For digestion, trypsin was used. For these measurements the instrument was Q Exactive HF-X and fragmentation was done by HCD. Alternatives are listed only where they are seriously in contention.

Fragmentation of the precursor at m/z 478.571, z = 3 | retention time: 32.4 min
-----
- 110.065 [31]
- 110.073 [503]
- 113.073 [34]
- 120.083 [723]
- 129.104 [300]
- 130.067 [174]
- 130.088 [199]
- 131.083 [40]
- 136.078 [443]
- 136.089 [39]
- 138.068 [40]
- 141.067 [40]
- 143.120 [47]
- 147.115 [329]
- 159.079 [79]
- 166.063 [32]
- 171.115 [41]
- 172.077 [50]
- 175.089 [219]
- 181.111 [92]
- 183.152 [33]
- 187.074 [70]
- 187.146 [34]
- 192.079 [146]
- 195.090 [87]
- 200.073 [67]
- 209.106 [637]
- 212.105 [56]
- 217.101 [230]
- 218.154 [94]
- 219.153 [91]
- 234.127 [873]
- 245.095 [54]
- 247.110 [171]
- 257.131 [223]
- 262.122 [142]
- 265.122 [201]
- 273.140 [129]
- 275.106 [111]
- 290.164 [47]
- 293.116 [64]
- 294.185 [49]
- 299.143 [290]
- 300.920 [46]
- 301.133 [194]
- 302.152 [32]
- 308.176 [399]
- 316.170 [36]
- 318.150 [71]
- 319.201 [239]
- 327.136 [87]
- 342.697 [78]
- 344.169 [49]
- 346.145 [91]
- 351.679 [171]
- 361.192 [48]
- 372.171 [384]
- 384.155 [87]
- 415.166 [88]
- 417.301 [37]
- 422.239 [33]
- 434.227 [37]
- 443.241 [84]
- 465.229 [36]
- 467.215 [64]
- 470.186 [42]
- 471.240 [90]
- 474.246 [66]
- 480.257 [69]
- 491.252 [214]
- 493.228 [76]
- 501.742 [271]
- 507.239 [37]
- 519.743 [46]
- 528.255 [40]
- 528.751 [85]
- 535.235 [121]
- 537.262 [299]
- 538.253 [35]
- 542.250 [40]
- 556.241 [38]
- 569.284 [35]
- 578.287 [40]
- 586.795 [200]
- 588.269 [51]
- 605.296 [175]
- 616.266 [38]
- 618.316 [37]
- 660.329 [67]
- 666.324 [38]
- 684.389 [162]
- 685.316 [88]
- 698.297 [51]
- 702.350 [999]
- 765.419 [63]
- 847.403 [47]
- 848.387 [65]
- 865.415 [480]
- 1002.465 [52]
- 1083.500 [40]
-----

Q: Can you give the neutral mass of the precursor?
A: With 1.00728 as the proton mass, (m/z − 1.00728) × 3 = 1432.691 Da.

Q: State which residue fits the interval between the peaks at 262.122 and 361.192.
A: The match is valine (V): gap 99.070, residue mass 99.068.

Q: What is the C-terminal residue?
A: Lysine (K)

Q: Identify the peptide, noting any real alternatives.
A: {"NFVAHYPNGDTAK": 0.99}

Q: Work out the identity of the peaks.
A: Imm-H 110.073 | Imm-F 120.083 | y(1)-H2O 129.104 | y(1)-NH3 130.088 | Imm-Y 136.078 | internal VA-CO 143.120 | y(1) 147.115 | internal VA 171.115 | y(4)-NH3++ 209.106 | internal PN 212.105 | y(2) 218.154 | a(2) 234.127 | b(2)-NH3 245.095 | b(2) 262.122 | internal HY-CO 273.140 | internal HY 301.133 | internal VAH 308.176 | y(3) 319.201 | y(7)++ 351.679 | b(3) 361.192 | internal AHY 372.171 | internal PNGD 384.155 | y(4) 434.227 | internal VAHY 471.240 | y(5) 491.252 | y(9)-NH3++ 493.228 | y(9)++ 501.742 | y(10)-H2O++ 528.255 | y(10)-NH3++ 528.751 | y(10)++ 537.262 | internal PNGDTA 556.241 | b(5) 569.284 | y(11)-NH3++ 578.287 | y(11)++ 586.795 | y(6)-NH3 588.269 | y(6) 605.296 | y(12)++ 660.329 | y(7) 702.350 | y(8)-H2O 847.403 | y(8)-NH3 848.387 | y(8) 865.415

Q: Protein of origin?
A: DUF1810 family protein (KII88_08590, A0AB35G1K8, Leuconostoc gelidum), residues 92 to 104.

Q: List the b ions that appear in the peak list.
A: b2, b3 and b5.

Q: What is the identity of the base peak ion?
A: The peak at m/z 702.350 is y(7): the last 7 residues (PNGDTAK), charge 1+.